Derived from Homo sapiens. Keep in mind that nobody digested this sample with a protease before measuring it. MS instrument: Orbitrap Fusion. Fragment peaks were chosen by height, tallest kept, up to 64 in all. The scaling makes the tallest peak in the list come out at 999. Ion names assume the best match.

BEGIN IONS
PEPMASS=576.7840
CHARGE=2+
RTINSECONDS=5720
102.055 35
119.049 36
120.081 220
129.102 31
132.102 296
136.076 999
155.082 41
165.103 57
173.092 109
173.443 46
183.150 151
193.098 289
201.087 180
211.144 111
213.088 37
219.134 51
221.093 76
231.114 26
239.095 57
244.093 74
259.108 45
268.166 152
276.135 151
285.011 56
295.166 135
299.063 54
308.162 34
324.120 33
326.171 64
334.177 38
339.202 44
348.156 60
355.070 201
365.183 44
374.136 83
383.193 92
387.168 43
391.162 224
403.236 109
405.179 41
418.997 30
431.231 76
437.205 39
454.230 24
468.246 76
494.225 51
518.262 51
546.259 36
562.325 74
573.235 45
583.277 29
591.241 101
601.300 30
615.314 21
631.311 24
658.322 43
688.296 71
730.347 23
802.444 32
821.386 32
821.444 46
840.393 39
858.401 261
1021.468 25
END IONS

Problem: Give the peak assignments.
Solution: y1 (132.102), y2 (295.166), y5 (562.325), b2 (201.087), b3 (348.156), b5 (591.241), b6 (688.296), b8 (858.401), b9 (1021.468), y3-H2O (334.177), b5-H2O (573.235), b8-H2O (840.393), a2 (173.092), int(PL-CO) (183.150), int(GY-CO) (193.098), int(PL) (211.144), int(DP) (213.088), int(GY) (221.093), int(QD) (244.093), int(PLG) (268.166), int(FQ) (276.135), int(DPL) (326.171), int(DPLG) (383.193), int(EFQ-H2O) (387.168), int(FQD) (391.162), int(EFQ) (405.179), int(PLGY) (431.231), int(QDPL) (454.230), imm. E (102.055), imm. F (120.081), imm. Y (136.076)

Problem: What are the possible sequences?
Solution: AEFQDPLGYI
Posterior probability: 99%

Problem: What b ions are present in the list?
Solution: b2, b3, b5, b6, b8 and b9.

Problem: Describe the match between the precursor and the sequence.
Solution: The mass error is +3.1 ppm, as the calculated m/z is 576.7822.

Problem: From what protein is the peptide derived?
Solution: Lysine-specific demethylase 5D (KDM5D, Q9BY66), residues 22 to 31.

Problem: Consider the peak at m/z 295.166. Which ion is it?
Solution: The signal at m/z 295.166 is annotated y2: the last 2 residues (YI), charge 1+.